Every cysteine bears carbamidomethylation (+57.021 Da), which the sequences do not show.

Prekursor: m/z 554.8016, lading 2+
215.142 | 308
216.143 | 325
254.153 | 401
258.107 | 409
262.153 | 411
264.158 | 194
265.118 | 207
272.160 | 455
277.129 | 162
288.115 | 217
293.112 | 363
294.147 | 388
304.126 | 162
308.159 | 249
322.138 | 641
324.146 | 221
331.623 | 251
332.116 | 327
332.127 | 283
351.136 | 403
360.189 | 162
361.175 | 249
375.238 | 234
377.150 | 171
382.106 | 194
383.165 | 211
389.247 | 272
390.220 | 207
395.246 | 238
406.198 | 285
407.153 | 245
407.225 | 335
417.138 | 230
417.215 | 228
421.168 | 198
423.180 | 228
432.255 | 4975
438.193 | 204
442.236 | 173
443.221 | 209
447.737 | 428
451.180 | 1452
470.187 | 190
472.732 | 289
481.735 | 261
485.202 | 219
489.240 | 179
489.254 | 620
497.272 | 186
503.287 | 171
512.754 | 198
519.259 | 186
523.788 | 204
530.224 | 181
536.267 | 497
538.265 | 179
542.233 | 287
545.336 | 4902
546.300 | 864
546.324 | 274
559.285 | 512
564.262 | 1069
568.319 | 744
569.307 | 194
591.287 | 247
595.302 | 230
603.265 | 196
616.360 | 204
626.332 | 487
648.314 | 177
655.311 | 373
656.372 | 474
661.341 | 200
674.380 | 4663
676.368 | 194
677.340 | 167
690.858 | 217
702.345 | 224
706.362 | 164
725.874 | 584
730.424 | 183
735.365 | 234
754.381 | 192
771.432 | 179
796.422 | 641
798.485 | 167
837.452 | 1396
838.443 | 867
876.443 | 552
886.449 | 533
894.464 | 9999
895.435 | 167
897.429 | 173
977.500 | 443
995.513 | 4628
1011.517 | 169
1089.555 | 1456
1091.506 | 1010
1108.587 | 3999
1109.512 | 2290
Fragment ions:
- 262.153: y2 +SR
- 375.238: y3 +L
- 432.255: y4 +G
- 545.336: y5 +L
- 674.380: y6 +E
- 837.452: y7 +Y
- 894.464: y8 +G
- 447.737: y8++
- 995.513: y9 +T
- 215.142: b2 +LT
- 272.160: b3 +G
- 564.262: b5 +YE
- 677.340: b6 +L
- 656.372: y6-H2O
- 876.443: y8-H2O
- 977.500: y9-H2O
- 489.254: y9-H2O++
- 254.153: b3-H2O
- 417.215: b4-H2O
- 536.267: a5
- 546.300: prec-NH3++
- 265.118: int(YE-CO)
- 293.112: int(YE)
- 304.126: int(TGY-H2O)
- 322.138: int(TGY)
- 406.198: int(YEL)
- 451.180: int(TGYE)
Interpretation: LTGYELGLSR
Match probability: 0.99
Competing matches: -
Chemical formula: C49H81N13O16; Share of listed intensity explained: 60%; Bonds covered: 8 of 9; Taxon: Akkermansia muciniphila; Neutral mass: 1107.589 Da; Stretches of unproven order: S9-R10

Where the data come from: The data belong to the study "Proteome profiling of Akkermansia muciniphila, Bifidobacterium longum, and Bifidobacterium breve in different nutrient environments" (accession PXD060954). Sampled organism(s): Akkermansia muciniphila ATCC BAA-835. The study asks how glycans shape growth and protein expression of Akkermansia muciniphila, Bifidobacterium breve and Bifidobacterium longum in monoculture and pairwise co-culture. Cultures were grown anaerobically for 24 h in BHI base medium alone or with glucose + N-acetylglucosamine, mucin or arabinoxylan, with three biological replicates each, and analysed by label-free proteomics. Sample details: strain: ATCC BAA-835; treatment: monoculture; medium: BHI base medium; material: cell pellet; time: 24 h. The proteins had been digested by trypsin. The data come from timsTOF Pro.